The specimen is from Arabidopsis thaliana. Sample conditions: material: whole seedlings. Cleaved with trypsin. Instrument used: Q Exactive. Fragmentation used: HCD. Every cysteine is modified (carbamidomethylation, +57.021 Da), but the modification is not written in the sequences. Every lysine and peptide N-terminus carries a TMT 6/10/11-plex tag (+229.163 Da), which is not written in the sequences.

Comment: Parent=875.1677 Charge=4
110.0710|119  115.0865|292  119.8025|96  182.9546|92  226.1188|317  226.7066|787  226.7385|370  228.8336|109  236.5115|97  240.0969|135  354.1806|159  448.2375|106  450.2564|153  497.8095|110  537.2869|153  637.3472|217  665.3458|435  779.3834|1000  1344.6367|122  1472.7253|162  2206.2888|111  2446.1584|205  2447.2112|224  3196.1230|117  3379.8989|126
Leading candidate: GYSQNPQQMQLQQQHQQQQQQQQWSR
Match probability: 90%
PTMs: only the fixed ones; Backbone bonds with an ion: 7 of 25; From protein: DEAD-box ATP-dependent RNA helicase 12 (RH12, Q9M2E0); Position in protein: 43-68; Organism: Arabidopsis thaliana; Stretches of unproven order: G1-Y2, P6-H15, W24-R26
Marked peaks:
779.3834 b5
665.3458 b4
637.3472 a4
1472.7253 y11
354.1806 PQQ internal
450.2564 b2
537.2869 b3
1344.6367 y10
110.0710 imm H
448.2375 y3